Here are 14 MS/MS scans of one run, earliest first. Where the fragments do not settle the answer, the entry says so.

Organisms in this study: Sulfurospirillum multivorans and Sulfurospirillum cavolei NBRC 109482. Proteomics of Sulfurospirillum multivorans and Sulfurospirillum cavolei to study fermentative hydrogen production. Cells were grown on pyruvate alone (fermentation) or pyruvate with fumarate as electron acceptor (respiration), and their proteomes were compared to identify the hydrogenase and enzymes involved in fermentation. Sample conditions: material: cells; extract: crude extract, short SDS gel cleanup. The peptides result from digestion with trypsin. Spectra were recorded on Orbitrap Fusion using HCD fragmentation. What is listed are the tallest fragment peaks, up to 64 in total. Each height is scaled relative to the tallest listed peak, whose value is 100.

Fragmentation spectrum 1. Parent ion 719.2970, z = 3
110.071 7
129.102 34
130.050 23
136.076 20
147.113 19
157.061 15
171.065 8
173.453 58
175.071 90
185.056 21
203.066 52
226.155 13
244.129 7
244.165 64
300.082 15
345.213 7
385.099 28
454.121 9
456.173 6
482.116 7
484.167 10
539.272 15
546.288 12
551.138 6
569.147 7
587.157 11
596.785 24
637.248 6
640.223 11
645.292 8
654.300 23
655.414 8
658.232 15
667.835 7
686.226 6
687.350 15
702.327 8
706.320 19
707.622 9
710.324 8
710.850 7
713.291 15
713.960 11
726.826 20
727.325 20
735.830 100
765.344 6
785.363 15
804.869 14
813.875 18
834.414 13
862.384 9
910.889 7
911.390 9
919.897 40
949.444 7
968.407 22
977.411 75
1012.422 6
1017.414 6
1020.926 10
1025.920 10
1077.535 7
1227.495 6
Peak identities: y1 +K (147.113) | y2 +P (244.165) | y3 +T (345.213) | y5 +SN (546.288) | y6 +C(cam) (706.320) | y7 +K (834.414) | y8 +D (949.444) | y9 +K (1077.535) | y9++ (539.272) | y10++ +D (596.785) | y11++ +D (654.300) | y12++ +Y (735.830) | y13++ +V (785.363) | y14++ +G (813.875) | y16++ +N(-nh3)D (919.897) | y17++ +D (977.411) | y18++ +S (1020.926) | b2 +DS (203.066) | b6 (587.157) | b7 +V (686.226) | y1-H2O (129.102) | y2-H2O (226.155) | y11-H2O++ (645.292) | y12-H2O++ (726.826) | y14-H2O++ (804.869) | y15-H2O++ (862.384) | y16-H2O++ (910.889) | y16-NH3++ (911.390) | y17-H2O++ (968.407) | y18-NH3++ (1012.422) | b2-H2O (185.056) | b3-H2O (300.082) | b6-H2O (569.147) | a2 (175.071) | a7 (658.232) | precursor-H2O+++ (713.291) | internal DK (244.129) | internal DN(-nh3)DG (385.099) | imm. Y (136.076) | y12-H2O++ M+1 (727.325)
Potential peptides:
1. DSDN(-nh3)DGVYDDKDKC(cam)SNTPK [fair, 75%]
Precursor neutral mass: 2154.869 Da

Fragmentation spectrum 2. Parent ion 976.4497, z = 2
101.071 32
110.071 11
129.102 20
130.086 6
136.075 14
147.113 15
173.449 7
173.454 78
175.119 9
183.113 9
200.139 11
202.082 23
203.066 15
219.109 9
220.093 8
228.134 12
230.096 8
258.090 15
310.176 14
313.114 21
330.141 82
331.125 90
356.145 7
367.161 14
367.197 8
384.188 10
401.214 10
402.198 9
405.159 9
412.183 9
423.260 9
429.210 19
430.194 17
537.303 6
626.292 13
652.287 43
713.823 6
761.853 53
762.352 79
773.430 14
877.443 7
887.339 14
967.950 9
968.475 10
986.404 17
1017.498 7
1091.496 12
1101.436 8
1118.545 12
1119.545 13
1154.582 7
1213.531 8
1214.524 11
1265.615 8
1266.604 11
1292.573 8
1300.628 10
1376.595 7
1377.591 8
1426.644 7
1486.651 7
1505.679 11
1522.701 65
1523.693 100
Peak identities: y1 +K (147.113) | y2 +Y (310.176) | y3 +L (423.260) | y4 +N (537.303) | y6 +HV (773.430) | y8 +ED (1017.498) | y9 +T (1118.545) | y10 +F (1265.615) | y12 +PC(cam) (1522.701) | y12++ (761.853) | b2 +SN(deam) (203.066) | b3 +Q (331.125) | b4 +V (430.194) | y1-H2O (129.102) | y1-NH3 (130.086) | y12-NH3 (1505.679) | b3-H2O (313.114) | b4-H2O (412.183) | a4 (402.198) | internal PC(cam)F (405.159) | imm. Q (101.071) | imm. H (110.071) | imm. Y (136.075) | y12++ M+1 (762.352) | y9 M+1 (1119.545) | y12 M+1 (1523.693)
Potential peptides:
1. SN(deam)QVPC(cam)FTEDHVNLYK [good, 90%]
2. SNQ(deam)VPC(cam)FTEDHVNLYK [speculative, 5%]
Localization is not certain.
Monoisotopic mass: 1950.8782 Da
Precursor neutral mass: 1950.885 Da

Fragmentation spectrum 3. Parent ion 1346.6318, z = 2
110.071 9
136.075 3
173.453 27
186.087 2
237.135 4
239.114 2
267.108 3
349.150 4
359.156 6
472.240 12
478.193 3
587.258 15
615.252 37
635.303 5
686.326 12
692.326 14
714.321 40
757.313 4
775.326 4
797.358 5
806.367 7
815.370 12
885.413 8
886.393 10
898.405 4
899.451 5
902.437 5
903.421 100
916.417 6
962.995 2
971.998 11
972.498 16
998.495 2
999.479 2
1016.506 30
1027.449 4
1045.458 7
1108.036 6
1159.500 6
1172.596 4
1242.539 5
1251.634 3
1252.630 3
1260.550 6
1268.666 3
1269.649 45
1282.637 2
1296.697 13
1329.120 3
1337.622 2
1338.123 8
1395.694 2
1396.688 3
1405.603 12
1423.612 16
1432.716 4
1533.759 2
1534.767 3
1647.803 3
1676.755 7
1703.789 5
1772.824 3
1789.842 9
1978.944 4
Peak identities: y3 +N(-nh3)DK (359.156) | y4 +L (472.240) | y5 +Y (635.303) | y6 +G (692.326) | y7 +N (806.367) | y8 +P (903.421) | y9 +L (1016.506) | y11 +GV (1172.596) | y12 +P (1269.649) | y13 +Y (1432.716) | y14 +T (1533.759) | y15 +N (1647.803) | y18 +TTE (1978.944) | y20++ +HV (1108.036) | b2 +AN (186.087) | b3 +Y (349.150) | b4 +E (478.193) | b5 +H (615.252) | b6 +V (714.321) | b7 +T (815.370) | b8 +T (916.417) | b9 +E (1045.458) | b10 +N (1159.500) | b11 +T (1260.550) | b12 +Y (1423.612) | b15 +PGV (1676.755) | b16 +L (1789.842) | y8-H2O (885.413) | y8-NH3 (886.393) | y9-H2O (998.495) | y9-NH3 (999.479) | y12-H2O (1251.634) | y12-NH3 (1252.630) | b7-H2O (797.358) | b8-H2O (898.405) | b9-H2O (1027.449) | b11-H2O (1242.539) | b12-H2O (1405.603) | b16-NH3 (1772.824) | a5 (587.258) | a6 (686.326) | precursor-H2O++ (1337.622) | precursor-NH3++ (1338.123) | internal HV (237.135) | internal EH-CO (239.114) | internal EH (267.108) | imm. H (110.071) | imm. Y (136.075) | y14 M+1 (1534.767)
Potential peptides:
1. ANYEHVTTENTYPGVLPNGYLN(-nh3)DK [fair, 75%]
Precursor neutral mass: 2691.249 Da

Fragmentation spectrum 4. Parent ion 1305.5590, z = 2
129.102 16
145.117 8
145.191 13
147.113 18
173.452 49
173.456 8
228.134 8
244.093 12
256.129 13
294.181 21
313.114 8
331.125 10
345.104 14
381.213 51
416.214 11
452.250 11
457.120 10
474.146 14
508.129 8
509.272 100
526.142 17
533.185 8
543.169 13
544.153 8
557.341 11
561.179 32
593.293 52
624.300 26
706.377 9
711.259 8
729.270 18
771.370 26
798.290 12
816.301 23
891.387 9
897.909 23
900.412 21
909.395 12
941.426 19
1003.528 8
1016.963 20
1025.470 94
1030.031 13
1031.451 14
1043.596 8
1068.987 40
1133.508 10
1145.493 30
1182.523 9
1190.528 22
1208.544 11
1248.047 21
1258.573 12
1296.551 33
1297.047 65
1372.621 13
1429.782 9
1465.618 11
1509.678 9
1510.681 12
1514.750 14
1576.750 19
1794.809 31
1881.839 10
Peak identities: y1 +K (147.113) | y2 +F (294.181) | y3 +S (381.213) | y4 +A (452.250) | y5 +G (509.272) | y6 +D (624.300) | y7 +F (771.370) | y8 +E (900.412) | y9 +M (1031.451) | y10 +N (1145.493) | y11 +I (1258.573) | y12 +N (1372.621) | y13 +H (1509.678) | y16 +PTS (1794.809) | y16++ (897.909) | y17 +S (1881.839) | y17++ (941.426) | y19++ +PA (1025.470) | y20++ +S (1068.987) | y21++ +E (1133.508) | y22++ +N (1190.528) | y23++ +D (1248.047) | b3 +N(deam)DN (345.104) | b4 +E (474.146) | b5 +S (561.179) | b7 +PA (729.270) | b8 +S (816.301) | b14 (1465.618) | y1-H2O (129.102) | y19-NH3++ (1016.963) | b4-NH3 (457.120) | b5-H2O (543.169) | b5-NH3 (544.153) | b7-H2O (711.259) | b8-H2O (798.290) | a5 (533.185) | precursor-H2O++ (1296.551) | precursor-NH3++ (1297.047) | internal NI (228.134) | internal NE (244.093) | internal SPA (256.129) | internal NES-H2O (313.114) | internal NES (331.125) | y13 M+1 (1510.681)
Potential peptides:
1. N(deam)DNESPASPTSHNINMEFDGASFK [firm, 98%]
Monoisotopic mass: 2609.0976 Da
Precursor neutral mass: 2609.103 Da

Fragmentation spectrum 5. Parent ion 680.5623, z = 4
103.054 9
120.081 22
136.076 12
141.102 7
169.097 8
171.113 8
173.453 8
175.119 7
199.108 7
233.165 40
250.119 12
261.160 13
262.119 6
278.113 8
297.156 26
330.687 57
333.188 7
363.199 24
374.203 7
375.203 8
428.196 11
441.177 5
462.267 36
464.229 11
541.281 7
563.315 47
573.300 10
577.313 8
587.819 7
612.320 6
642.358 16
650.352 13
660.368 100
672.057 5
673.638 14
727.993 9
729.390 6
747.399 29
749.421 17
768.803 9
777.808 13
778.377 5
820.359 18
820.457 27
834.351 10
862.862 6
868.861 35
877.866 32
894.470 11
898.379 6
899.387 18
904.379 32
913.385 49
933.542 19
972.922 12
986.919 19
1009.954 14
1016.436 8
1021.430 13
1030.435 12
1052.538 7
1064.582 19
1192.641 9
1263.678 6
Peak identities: y1 +R (175.119) | y3 +ST (363.199) | y4 +V (462.267) | y5 +T (563.315) | y6 +P (660.368) | y6++ (330.687) | y7 +S (747.399) | y7++ (374.203) | y8 +F (894.470) | y10 +SA (1052.538) | y19++ (1009.954) | b2 +LF (261.160) | b3 +N (375.203) | y6-H2O (642.358) | y7-H2O (729.390) | a2 (233.165) | internal PT-CO (171.113) | internal PT (199.108) | internal NY-CO (250.119) | internal FN (262.119) | internal NY (278.113) | internal NYY (441.177) | imm. F (120.081) | imm. Y (136.076)
Potential peptides:
1. LFNYYPTEANESSISAFSPTVSTR and a calcium ion in place of two protons (+37.947 Da), position not fixed by the fragments [tentative, 40%]
Precursor neutral mass: 2718.220 Da

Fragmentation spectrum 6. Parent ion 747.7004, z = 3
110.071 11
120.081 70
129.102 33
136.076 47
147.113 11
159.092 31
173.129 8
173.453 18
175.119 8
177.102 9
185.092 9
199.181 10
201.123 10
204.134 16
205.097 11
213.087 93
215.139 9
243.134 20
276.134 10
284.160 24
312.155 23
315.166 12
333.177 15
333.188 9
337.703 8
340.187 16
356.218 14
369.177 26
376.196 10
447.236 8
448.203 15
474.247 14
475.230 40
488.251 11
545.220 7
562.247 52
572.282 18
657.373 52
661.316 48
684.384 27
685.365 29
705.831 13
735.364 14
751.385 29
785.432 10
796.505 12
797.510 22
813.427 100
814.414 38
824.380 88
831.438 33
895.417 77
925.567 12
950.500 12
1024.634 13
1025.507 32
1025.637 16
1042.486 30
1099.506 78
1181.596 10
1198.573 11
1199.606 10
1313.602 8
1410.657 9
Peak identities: y1 +K (147.113) | y2 +G (204.134) | y3 +E (333.177) | y4 +D (448.203) | y5 +N (562.247) | y6 +V (661.316) | y7 +Y (824.380) | y8 +A (895.417) | y9 +F (1042.486) | y10 +G (1099.506) | y11 +V (1198.573) | y12 +D (1313.602) | y13 +P (1410.657) | y13++ (705.831) | b7 (831.438) | b11 (1199.606) | y1-H2O (129.102) | y3-H2O (315.166) | y5-NH3 (545.220) | b4-H2O (474.247) | b4-NH3 (475.230) | b5-NH3 (572.282) | b6-H2O (684.384) | b6-NH3 (685.365) | b7-H2O (813.427) | b7-NH3 (814.414) | b9-H2O (1025.507) | b11-H2O (1181.596) | internal GF-CO (177.102) | internal PD-CO (185.092) | internal GF (205.097) | internal PD (213.087) | internal LE-CO (215.139) | internal LE (243.134) | internal GFA (276.134) | internal PDV (312.155) | internal PLE (340.187) | internal PDVG (369.177) | imm. H (110.071) | imm. F (120.081) | imm. Y (136.076)
Potential peptides:
1. QPH(ox)LPLEPDVGFAYVNDEGK [fair, 65%]
2. QP(ox)HLPLEPDVGFAYVNDEGK [speculative, 10%]
Localization is not certain.
Precursor neutral mass: 2240.079 Da

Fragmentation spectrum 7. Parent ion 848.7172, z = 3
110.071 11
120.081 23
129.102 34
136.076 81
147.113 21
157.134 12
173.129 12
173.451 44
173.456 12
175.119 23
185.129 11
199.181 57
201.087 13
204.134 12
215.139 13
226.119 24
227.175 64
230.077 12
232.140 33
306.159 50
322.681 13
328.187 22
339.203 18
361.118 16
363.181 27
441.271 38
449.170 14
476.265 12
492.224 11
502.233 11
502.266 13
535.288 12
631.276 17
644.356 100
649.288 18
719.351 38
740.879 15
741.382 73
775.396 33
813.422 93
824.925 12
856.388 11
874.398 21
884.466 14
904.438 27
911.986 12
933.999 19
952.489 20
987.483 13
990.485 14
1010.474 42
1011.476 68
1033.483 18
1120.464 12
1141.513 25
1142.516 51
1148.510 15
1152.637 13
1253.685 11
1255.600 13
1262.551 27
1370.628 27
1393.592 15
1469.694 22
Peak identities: y1 +R (175.119) | y2 +G (232.140) | y3 +M (363.181) | y4 +L (476.265) | y6 +PA (644.356) | y6++ (322.681) | y7 +M (775.396) | y8 +E (904.438) | y9 +E (1033.483) | y10 +D (1148.510) | y11 +N (1262.551) | y12 +M (1393.592) | b4 (449.170) | b6 +SI (649.288) | b9 +PGA (874.398) | b10 +L (987.483) | b6-H2O (631.276) | b9-H2O (856.388) | internal PGA (226.119) | internal IPGA (339.203) | internal MND (361.118) | internal PGALY (502.266) | imm. Y (136.076)
Potential peptides:
1. TM(ox)AESIPGALYMNDEEMPALMGR isolated at M+1 [firm, 99%]
Monoisotopic mass: 2542.1212 Da
Precursor neutral mass: 2543.130 Da (M+1 peak)

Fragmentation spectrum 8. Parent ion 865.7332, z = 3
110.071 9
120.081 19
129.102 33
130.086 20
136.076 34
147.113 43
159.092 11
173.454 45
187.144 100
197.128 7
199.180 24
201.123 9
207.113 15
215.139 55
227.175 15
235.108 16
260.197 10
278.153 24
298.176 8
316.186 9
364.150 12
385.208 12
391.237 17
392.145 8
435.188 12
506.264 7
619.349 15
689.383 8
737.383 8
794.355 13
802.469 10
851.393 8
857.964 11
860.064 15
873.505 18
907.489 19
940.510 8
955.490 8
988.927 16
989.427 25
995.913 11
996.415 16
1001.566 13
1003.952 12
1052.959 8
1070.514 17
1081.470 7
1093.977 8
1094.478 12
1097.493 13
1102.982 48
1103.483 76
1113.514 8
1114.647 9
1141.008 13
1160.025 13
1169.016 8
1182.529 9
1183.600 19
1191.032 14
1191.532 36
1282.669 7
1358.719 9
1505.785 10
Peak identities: y1 +K (147.113) | y2 +M (278.153) | y3 +I (391.237) | y4 +D (506.264) | y5 +L (619.349) | y9 (1113.514) | y18++ (1003.952) | y21++ +TSW (1191.032) | y21+++ (794.355) | b2 +TL (215.139) | b3 +T (316.186) | y1-H2O (129.102) | y1-NH3 (130.086) | b2-H2O (197.128) | b3-H2O (298.176) | b4-H2O (385.208) | a2 (187.144) | precursor-NH3+++ (860.064) | imm. Y (136.076) | imm. W (159.092) | y21++ M+1 (1191.532)
Potential peptides:
1. TLTSWSEGATLPTVSYEDLDIMK and a calcium ion in place of two protons (+37.947 Da), position not fixed by the fragments [tentative, 40%]
Precursor neutral mass: 2594.178 Da

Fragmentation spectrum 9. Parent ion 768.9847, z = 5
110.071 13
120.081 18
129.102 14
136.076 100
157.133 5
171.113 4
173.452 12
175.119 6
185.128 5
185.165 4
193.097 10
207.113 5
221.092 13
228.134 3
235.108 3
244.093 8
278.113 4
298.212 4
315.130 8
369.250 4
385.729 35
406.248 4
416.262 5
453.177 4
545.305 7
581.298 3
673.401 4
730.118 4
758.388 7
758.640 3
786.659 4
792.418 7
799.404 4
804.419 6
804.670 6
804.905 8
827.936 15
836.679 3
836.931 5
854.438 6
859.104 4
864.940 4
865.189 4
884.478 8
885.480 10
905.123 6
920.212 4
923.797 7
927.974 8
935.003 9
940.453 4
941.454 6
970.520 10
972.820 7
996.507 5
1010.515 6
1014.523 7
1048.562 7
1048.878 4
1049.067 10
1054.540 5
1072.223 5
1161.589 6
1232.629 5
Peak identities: y1 +R (175.119) | y3 +IQ (416.262) | y4 +E (545.305) | y5 +K (673.401) | y6++ +P (385.729) | y7 +D (885.480) | y8 +E (1014.523) | y9 +F (1161.589) | y9++ (581.298) | y10 +A (1232.629) | y13++ +FTQ (804.905) | y14++ +V (854.438) | y15++ +F (927.974) | y16++ +H (996.507) | y22+++ (859.104) | y24+++ +GH (923.797) | y25+++ +F (972.820) | y26+++ +I (1010.515) | b2 +YG (221.092) | a2 (193.097) | internal AI-CO (157.133) | internal AI (185.128) | internal NL (228.134) | internal NE (244.093) | internal YN (278.113) | internal AII (298.212) | internal NEA (315.130) | imm. H (110.071) | imm. F (120.081) | imm. Y (136.076)
Potential peptides:
1. YGYNEAIIFGHALDGNLHFVFTQAFEDPKEIQR isolated at M+1 [good, 95%]
Monoisotopic mass: 3838.8744 Da
Precursor neutral mass: 3839.887 Da (M+1 peak)

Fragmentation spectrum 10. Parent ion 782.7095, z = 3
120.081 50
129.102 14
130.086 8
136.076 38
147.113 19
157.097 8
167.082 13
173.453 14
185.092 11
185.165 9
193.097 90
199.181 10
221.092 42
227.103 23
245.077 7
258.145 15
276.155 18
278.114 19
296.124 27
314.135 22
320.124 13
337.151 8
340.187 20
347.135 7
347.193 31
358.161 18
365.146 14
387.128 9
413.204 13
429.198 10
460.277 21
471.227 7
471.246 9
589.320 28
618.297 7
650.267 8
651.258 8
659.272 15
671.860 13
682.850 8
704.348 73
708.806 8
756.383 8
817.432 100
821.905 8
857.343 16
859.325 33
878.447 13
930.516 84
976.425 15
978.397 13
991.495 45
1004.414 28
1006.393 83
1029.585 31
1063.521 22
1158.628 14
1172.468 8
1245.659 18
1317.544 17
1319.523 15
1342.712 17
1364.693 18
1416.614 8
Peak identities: nothing assigned
Potential peptides: not identified
Precursor neutral mass: 2345.107 Da

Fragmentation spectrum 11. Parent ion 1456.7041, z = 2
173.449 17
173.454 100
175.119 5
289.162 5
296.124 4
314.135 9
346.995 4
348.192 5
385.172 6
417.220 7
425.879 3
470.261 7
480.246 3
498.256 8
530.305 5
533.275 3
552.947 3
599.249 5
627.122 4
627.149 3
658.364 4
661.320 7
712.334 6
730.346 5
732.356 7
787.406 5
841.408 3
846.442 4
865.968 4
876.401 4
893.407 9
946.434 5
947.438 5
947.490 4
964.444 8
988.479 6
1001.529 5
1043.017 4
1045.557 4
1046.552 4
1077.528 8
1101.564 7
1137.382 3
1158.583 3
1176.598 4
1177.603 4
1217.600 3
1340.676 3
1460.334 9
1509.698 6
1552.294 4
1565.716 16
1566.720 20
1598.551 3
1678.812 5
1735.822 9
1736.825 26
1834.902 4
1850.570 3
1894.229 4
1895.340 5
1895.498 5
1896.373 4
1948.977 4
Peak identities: nothing assigned
Potential peptides: none found
Precursor neutral mass: 2911.394 Da

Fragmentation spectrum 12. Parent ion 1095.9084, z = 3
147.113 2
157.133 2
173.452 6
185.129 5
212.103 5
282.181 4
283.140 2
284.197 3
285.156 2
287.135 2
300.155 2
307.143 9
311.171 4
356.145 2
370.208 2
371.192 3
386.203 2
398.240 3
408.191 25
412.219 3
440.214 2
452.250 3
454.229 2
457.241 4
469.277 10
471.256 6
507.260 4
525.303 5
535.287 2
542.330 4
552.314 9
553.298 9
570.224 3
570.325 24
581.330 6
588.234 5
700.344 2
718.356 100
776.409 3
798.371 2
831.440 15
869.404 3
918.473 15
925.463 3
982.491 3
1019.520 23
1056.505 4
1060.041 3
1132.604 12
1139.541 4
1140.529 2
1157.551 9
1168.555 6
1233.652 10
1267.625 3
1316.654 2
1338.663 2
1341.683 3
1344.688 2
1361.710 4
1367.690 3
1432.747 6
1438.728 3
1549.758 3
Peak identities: y1 +K (147.113) | y2 +C(cam) (307.143) | y3 +T (408.191) | y4 +V (507.260) | y6 +PN (718.356) | y7 +I (831.440) | y8 +S (918.473) | y9 +T (1019.520) | y10 +L (1132.604) | y11 +T (1233.652) | y12 +Q (1361.710) | y13 +A (1432.747) | b2 +AI (185.129) | b3 +V (284.197) | b4 +N (398.240) | b5 +A (469.277) | b6 +T (570.325) | b9 +PEE (925.463) | b10 +M (1056.505) | b11 +T (1157.551) | y6-H2O (700.344) | y12-NH3 (1344.688) | b5-NH3 (452.250) | b6-H2O (552.314) | b6-NH3 (553.298) | b11-H2O (1139.541) | b11-NH3 (1140.529) | a2 (157.133) | a6 (542.330) | internal PN (212.103) | internal VNA (285.156) | internal NAT (287.135) | internal LAD (300.155) | internal PNV (311.171) | internal PEE (356.145) | internal ALAD (371.192) | internal VNAT (386.203) | internal SIPN (412.219) | internal PEEMT (588.234)
Potential peptides:
1. AIVNATPEEMTP(ox)IALADVAQTLTSIPNVTC(cam)K isolated at M+1 [good, 90%]
Monoisotopic mass: 3283.6680 Da
Precursor neutral mass: 3284.703 Da (M+1 peak)

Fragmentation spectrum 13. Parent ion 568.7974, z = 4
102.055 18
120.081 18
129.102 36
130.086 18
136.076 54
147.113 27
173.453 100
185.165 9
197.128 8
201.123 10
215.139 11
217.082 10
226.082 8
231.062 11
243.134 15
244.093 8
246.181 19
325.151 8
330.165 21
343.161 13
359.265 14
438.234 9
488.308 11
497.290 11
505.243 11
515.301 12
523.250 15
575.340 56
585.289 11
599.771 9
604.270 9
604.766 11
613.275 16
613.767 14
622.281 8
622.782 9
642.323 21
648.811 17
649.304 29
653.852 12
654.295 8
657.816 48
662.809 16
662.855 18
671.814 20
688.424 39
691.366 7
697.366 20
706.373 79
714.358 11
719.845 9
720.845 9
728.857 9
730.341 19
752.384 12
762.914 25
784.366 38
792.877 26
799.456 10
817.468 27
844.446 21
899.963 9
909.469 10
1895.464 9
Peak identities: y1 +K (147.113) | y2 +V (246.181) | y3 +L (359.265) | y4 +E (488.308) | y5 +S (575.340) | y6 +L (688.424) | y12++ (662.855) | y13++ +S (706.373) | y14++ +I (762.914) | y15++ +Y (844.446) | b2 +QD (244.093) | b3 +V (343.161) | b5 +LE (585.289) | y1-H2O (129.102) | y1-NH3 (130.086) | y12-H2O++ (653.852) | y13-H2O++ (697.366) | y16-H2O++ (899.963) | b2-H2O (226.082) | b3-H2O (325.151) | b4-H2O (438.234) | b6-H2O (730.341) | internal IS (201.123) | internal LE-CO (215.139) | internal SE (217.082) | internal LE (243.134) | internal LSE (330.165) | imm. E (102.055) | imm. Y (136.076)
Potential peptides:
1. QDVLEYISGLSVLELSELVK, carrying a calcium ion in place of two protons (+37.947 Da) at an undetermined site [good, 90%]
Precursor neutral mass: 2271.160 Da

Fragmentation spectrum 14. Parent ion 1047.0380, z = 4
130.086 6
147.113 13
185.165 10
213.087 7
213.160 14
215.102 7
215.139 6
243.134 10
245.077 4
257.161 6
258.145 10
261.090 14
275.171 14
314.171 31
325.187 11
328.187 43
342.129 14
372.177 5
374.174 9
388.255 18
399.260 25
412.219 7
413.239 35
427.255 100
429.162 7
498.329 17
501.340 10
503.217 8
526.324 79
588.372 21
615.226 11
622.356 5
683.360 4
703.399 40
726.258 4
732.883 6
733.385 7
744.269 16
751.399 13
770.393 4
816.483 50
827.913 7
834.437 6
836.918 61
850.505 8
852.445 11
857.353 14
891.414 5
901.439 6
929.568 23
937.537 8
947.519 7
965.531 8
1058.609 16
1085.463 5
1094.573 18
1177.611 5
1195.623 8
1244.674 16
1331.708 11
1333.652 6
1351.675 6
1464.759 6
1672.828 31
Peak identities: y1 +K (147.113) | y2 +Q (275.171) | y3 +L (388.255) | y4 +L (501.340) | y5 +S (588.372) | y6 +D (703.399) | y7 +L (816.483) | y8 +I (929.568) | y9 +E (1058.609) | y11 +GE (1244.674) | y12 +S (1331.708) | y15 +PDE (1672.828) | y15++ (836.918) | y16++ +E (901.439) | b2 +IV (213.160) | b3 +D (328.187) | b4 +V (427.255) | b5 +V (526.324) | b8 +PVQ (850.505) | b9 +S (937.537) | y1-NH3 (130.086) | y2-H2O (257.161) | y2-NH3 (258.145) | y15-H2O++ (827.913) | a2 (185.165) | a4 (399.260) | a5 (498.329) | internal PD (213.087) | internal VD (215.102) | internal TL (215.139) | internal LE (243.134) | internal DE (245.077) | internal ME (261.090) | internal VDV (314.171) | internal PVQ (325.187) | internal EPD (342.129) | internal ELE (372.177) | internal LME (374.174) | internal PVQS (412.219) | internal VDVV (413.239) | internal PDES (429.162) | internal MELE (503.217) | internal PDESGE (615.226) | internal PVQSPL (622.356) | internal PLETLE (683.360)
Potential peptides:
1. IVDVVPVQSPLETLETSSLMELEPDESGEEILDSLLQK isolated at M+3 [firm, 99%]
Monoisotopic mass: 4181.1076 Da
Precursor neutral mass: 4184.123 Da (M+3 peak)